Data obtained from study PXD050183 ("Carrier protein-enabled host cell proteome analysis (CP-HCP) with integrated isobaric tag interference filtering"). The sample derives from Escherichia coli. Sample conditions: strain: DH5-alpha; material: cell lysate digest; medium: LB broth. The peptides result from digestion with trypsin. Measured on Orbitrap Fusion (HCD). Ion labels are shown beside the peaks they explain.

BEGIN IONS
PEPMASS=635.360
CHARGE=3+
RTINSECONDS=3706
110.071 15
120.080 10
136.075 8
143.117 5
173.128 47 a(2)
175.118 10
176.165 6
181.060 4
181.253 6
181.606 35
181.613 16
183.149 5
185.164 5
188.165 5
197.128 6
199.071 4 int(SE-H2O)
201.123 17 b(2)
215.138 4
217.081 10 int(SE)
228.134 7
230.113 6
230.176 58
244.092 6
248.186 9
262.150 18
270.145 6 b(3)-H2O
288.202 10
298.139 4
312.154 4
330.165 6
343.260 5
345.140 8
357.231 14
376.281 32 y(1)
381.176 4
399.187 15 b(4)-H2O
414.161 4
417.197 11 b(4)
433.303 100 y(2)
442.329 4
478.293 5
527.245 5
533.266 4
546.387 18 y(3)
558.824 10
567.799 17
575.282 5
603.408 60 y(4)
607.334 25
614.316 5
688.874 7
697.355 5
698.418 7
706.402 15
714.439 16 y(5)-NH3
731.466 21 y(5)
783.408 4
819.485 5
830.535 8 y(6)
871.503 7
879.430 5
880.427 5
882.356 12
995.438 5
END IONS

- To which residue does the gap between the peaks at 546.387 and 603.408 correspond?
  Gap of 57.021 observed, consistent with residue mass 57.021 for glycine (G).

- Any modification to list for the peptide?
  Yes (a TMT 6/10/11-plex tag on K16).

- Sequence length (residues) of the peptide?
  16 residues in total.

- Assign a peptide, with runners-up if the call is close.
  {"SISEITQDSLVQGLGK(tmt)": 0.99}

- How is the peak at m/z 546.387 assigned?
  m/z 546.387 is labelled y(3), which refers to the last 3 residues (LGK), charge 1+.

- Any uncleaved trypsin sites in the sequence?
  No missed cleavages.

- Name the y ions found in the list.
  y1, y2, y3, y4, y5 and y6.